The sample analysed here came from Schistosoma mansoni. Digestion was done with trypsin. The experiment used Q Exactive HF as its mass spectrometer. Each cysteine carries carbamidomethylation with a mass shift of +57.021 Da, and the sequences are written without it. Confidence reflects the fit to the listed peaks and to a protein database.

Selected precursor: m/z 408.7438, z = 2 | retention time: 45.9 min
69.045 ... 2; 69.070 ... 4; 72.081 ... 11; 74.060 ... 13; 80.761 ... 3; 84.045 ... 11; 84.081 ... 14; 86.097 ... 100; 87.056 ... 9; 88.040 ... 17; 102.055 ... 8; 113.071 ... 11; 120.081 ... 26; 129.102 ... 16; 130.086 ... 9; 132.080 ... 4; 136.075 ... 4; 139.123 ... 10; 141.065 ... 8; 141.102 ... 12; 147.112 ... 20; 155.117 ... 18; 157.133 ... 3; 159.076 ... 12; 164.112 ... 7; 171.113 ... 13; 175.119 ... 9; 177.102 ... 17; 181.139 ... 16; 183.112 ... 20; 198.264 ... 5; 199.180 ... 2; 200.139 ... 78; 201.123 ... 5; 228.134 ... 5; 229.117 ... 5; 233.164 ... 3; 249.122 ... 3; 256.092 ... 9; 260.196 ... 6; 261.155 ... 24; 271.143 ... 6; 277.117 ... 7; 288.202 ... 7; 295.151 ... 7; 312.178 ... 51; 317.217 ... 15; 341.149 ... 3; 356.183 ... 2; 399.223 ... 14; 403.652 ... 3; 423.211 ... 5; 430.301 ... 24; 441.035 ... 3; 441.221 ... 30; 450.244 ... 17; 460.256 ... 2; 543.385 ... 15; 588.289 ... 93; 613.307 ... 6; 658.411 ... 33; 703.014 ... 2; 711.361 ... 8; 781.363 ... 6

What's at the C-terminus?
Lysine, symbol K.

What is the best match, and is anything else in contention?
GTDLLGLK
Est. probability: 99%

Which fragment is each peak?
74.060: immonium T
84.081: immonium K-NH3
86.097: immonium L/I
88.040: immonium D
129.102: y1-H2O
130.086: y1-NH3
141.065: b2-H2O
147.112: y1
159.076: b2
256.092: b3-H2O
260.196: y2
317.217: y3
399.223: int. DLLG
430.301: y4
543.385: y5
658.411: y6

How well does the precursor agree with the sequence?
Calculated m/z 408.7449 implies an error of -2.7 ppm.